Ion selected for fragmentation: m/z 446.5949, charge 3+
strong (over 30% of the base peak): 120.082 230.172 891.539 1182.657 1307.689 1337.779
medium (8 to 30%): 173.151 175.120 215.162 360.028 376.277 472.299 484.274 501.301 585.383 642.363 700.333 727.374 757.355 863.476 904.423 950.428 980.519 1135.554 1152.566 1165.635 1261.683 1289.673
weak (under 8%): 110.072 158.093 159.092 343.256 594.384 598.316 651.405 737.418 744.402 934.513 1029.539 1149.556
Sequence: (+229.16)-RDWGFAK(+229.16)
Probability correct: 99%
Mods: a TMT 6/10/11-plex tag on the N-terminus and a TMT 6/10/11-plex tag on K7
Chemical formula: C57[13C]8H98N14[15N]2O14
Mass error: -2.1 ppm
Explained intensity: 35%
Cleavages seen: 4 of 6
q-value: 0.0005
Organism: Cupriavidus necator
Observed mass: 1336.763 Da
Order not fixed by the main ion series: R1-D2, F5-A6
Marked peaks: 376.277 y1 +K(+229.16), 594.384 y3 +FA, 651.405 y4 +G, 501.301 b2 +(+229.16)-RD, 744.402 b4 +WG, 484.274 b2-NH3, 727.374 b4-NH3, 1337.779 parent, 120.082 imm. F, 159.092 imm. W, 230.172 intact tag

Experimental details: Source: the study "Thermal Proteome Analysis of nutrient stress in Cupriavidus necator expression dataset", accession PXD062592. Taxon: Cupriavidus necator H16. Experimental condition: strain: H16; material: cells. Digested with trypsin. The spectra were recorded on Q Exactive. Peaks come from MaxQuant's processed lists, in which most multiply charged fragments are given as 1+.